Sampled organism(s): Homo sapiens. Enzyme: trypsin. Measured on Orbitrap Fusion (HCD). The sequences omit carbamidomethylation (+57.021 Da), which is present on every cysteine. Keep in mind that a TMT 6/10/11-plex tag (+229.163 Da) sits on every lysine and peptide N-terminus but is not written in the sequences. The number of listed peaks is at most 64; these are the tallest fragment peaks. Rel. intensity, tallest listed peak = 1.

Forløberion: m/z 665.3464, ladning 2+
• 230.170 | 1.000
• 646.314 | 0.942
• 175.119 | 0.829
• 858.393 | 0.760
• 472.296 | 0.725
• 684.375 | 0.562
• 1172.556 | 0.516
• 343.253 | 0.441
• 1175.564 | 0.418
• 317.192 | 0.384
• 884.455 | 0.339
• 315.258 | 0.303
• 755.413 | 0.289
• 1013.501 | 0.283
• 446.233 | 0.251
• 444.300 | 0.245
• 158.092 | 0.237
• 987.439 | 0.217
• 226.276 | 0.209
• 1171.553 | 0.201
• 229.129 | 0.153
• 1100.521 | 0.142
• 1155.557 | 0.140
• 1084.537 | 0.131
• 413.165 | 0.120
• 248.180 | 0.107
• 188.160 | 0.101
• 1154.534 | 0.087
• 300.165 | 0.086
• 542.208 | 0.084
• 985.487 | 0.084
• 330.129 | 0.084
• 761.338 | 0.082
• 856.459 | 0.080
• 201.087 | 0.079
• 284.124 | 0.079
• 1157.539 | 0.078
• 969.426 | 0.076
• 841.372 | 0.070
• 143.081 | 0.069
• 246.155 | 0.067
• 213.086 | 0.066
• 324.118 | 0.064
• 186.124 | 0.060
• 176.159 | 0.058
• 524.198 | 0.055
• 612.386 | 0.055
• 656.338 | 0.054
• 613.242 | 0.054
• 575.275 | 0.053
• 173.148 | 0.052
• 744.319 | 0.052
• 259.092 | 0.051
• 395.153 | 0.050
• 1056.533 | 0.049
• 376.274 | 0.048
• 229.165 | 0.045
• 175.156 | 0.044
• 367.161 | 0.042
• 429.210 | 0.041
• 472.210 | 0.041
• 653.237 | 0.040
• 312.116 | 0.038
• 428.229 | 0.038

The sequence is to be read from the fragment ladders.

The precursor, m/z 665.3464 with charge state 2+, has neutral mass 1328.678 Da.

Stepping through the y ions from the C-terminus, beginning from water plus a proton (19.018):
y1 175.119: +156.101 = R
y2 246.155: +71.036 = A
y3 317.192: +71.037 = A
y4 446.233: +129.041 = E
y5 575.275: +129.042 = E
y6 646.314: +71.039 = A
y7 761.338: +115.024 = D
y8 858.393: +97.055 = P
y9 987.439: +129.046 = E
How far from the last y ion to MH+? 342.25 = L/I with the terminal +229.16

The b series goes from the N-terminus, and its starting value is a proton (1.007):
b1 343.253: +342.246 = L/I with the terminal +229.16
b2 472.296: +129.043 = E
b4 684.375: +212.079 = a mass that would fit D + P
b5 755.413: +71.038 = A
b6 884.455: +129.042 = E
b7 1013.501: +129.046 = E
b8 1084.537: +71.036 = A
MH+ - H2O - last b ion: 227.14 = a mass that would fit A + R, or L/I + N, or Q + V

So the match is LEPDAEEAAR, and its mass works out to 1328.677 Da. The steps do not tell L from I, so the letters chosen there are not shown by the ladders.

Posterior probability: 0.99
Matched peaks:
- whole tag, 230.170
- y6, 646.314
- y1, 175.119
- y8, 858.393
- b2, 472.296
- b4, 684.375
- b1, 343.253
- y3, 317.192
- b6, 884.455
- a1, 315.258
- b5, 755.413
- b7, 1013.501
- y4, 446.233
- a2, 444.300
- y1-NH3, 158.092
- y9, 987.439
- y2-NH3, 229.129
- b8, 1084.537
- int(EPDA), 413.165
- y3-NH3, 300.165
- int(PDAEE), 542.208
- int(AEE), 330.129
- y7, 761.338
- a6, 856.459
- int(AE), 201.087
- int(PDA), 284.124
- y9-H2O, 969.426
- y8-NH3, 841.372
- int(AA), 143.081
- y2, 246.155
- int(PD), 213.086
- p-H2O²⁺, 656.338
- int(PDAEEA), 613.242
- y5, 575.275
- y7-NH3, 744.319
- int(EE), 259.092
- a8, 1056.533
- y4-NH3, 429.210
- int(AEE-H2O), 312.116
- y4-H2O, 428.229